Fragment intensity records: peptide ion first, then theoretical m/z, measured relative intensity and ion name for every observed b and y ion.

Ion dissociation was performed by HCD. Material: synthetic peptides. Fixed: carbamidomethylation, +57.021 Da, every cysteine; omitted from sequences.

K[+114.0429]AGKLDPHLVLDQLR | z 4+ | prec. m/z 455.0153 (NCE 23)
[175.119 200] = y1
[288.203 200] = y2
[314.182 200] = b2
[321.179 300] = b8^3+
[322.690 300] = y5^2+
[358.873 400] = b9^3+
[364.208 4600] = b6^2+
[391.896 600] = b10^3+
[416.262 400] = y3
[440.254 100] = y11^3+
[467.933 200] = b12^3+
[481.264 900] = b8^2+
[497.296 400] = y8^2+
[499.299 100] = b4
[501.960 100] = y13^3+
[525.639 200] = y14^3+
[531.289 1000] = y4
[537.806 900] = b9^2+
[545.822 10000] = y9^2+
[587.341 1400] = b10^2+
[644.373 2000] = y5
[659.878 100] = y11^2+
[727.410 200] = b6
[743.441 800] = y6
[856.525 700] = y7

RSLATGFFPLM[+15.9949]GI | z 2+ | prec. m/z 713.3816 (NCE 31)
[132.102 200] = y1
[189.123 500] = y2
[336.159 3301] = y3
[367.203 200] = b7^2+
[428.262 400] = b4
[440.737 800] = b8^2+
[449.243 300] = y4
[489.264 1899] = b9^2+
[529.309 400] = b5
[545.806 400] = b10^2+
[546.296 4800] = y5
[586.331 300] = b6
[619.324 200] = b11^2+
[693.364 800] = y6
[733.399 2600] = b7
[880.468 10000] = b8
[1090.604 2600] = b10
[1237.640 300] = b11
[1294.661 200] = b12

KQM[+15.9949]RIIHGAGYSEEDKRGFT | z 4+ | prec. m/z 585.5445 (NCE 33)
[120.066 10000] = y1
[280.652 1333] = b4^2+
[304.679 9334] = y5^2+
[337.194 1333] = b5^2+
[362.193 6003] = y6^2+
[370.206 667] = b10^3+
[393.736 2000] = b6^2+
[426.714 4667] = y7^2+
[453.571 667] = b12^3+
[462.266 5333] = b7^2+
[480.257 2000] = y4
[490.777 2000] = b8^2+
[491.235 2000] = y8^2+
[518.571 4667] = y14^3+
[526.295 2667] = b9^2+
[534.751 3335] = y9^2+
[554.806 8668] = b10^2+
[608.352 6669] = y5
[616.283 667] = y10^2+
[636.338 4001] = b11^2+
[644.794 2000] = y11^2+
[673.381 667] = b5
[679.854 3335] = b12^2+
[695.006 2000] = y18^3+
[708.823 8668] = y13^2+
[723.378 5333] = y6
[737.692 3335] = y19^3+
[740.704 1333] = b19^3+
[744.375 3335] = b13^2+
[777.353 4001] = y14^2+
[786.465 1333] = b6
[808.896 1333] = b14^2+
[852.421 4001] = y7
[866.410 1333] = b15^2+
[981.464 1333] = y8
[1068.496 1333] = y9

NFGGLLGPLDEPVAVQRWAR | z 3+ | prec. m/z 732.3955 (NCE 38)
[175.119 3401] = y1
[246.156 400] = y2
[262.119 3999] = b2
[319.140 1300] = b3
[376.162 1801] = b4
[432.235 900] = y3
[489.246 600] = b5
[541.815 7402] = y9^2+
[588.336 200] = y4
[606.336 10000] = y10^2+
[663.849 1300] = y11^2+
[716.395 100] = y5
[720.391 400] = y12^2+
[768.918 3601] = y13^2+
[797.428 6899] = y14^2+
[815.464 200] = y6
[853.970 3301] = y15^2+
[869.488 1600] = b9
[886.501 400] = y7
[910.513 400] = y16^2+
[939.023 800] = y17^2+
[967.534 2700] = y18^2+
[1082.622 1600] = y9
[1211.664 400] = y10
[1309.679 800] = b13

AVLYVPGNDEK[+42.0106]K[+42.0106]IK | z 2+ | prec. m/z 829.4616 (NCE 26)
[147.113 100] = y1
[171.113 500] = b2
[284.197 2200] = b3
[447.260 2900] = b4
[546.329 900] = b5
[556.801 2400] = y9^2+
[600.408 100] = y4
[606.335 600] = y10^2+
[729.451 200] = y5
[1015.542 400] = y8
[1112.595 10000] = y9
[1211.663 900] = y10
[1374.726 400] = y11

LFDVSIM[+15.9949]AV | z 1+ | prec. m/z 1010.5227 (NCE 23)
[261.160 300] = b2
[336.159 6401] = y3
[376.187 1899] = b3
[449.243 4800] = y4
[475.255 2100] = b4
[536.275 6602] = y5
[562.287 3501] = b5
[635.343 1700] = y6
[675.371 6699] = b6
[750.370 1899] = y7
[822.407 8301] = b7
[893.444 10000] = b8

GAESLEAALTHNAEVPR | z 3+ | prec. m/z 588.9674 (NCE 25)
[129.066 2500] = b2
[258.108 1200] = b3
[272.172 500] = y2
[345.140 800] = b4
[371.240 500] = y3
[411.714 600] = y7^2+
[458.225 700] = b5
[462.238 1200] = y8^2+
[500.283 400] = y4
[518.780 1801] = y9^2+
[554.299 2800] = y10^2+
[571.320 300] = y5
[587.267 300] = b6
[589.817 5801] = y11^2+
[654.339 10000] = y12^2+
[658.304 200] = b7
[685.363 700] = y6
[710.881 4500] = y13^2+
[729.341 200] = b8
[754.397 8799] = y14^2+
[818.918 3501] = y15^2+
[822.422 600] = y7
[923.469 600] = y8
[1036.553 200] = y9

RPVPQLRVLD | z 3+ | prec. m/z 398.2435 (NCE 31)
[134.045 2800] = y1
[247.129 400] = y2
[254.161 6001] = b2
[289.674 200] = b5^2+
[353.230 10000] = b3
[420.751 1300] = y7^2+
[424.267 8198] = b7^2+
[450.282 300] = b4
[473.801 3601] = b8^2+
[502.298 1899] = y4
[530.343 1801] = b9^2+
[578.341 1300] = b5
[615.382 4900] = y5
[691.425 300] = b6
[743.441 1899] = y6
[840.494 600] = y7

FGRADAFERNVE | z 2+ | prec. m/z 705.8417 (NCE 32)
[148.060 1000] = y1
[361.198 2000] = b3
[517.273 3999] = y4
[525.759 5000] = b9^2+
[547.262 10000] = b5
[582.781 5000] = b10^2+
[618.299 7002] = b6
[632.315 3999] = b11^2+
[646.315 1000] = y5
[793.384 2000] = y6
[864.421 8999] = y7
[894.410 3999] = b8
[979.448 2000] = y8
[1050.485 3999] = y9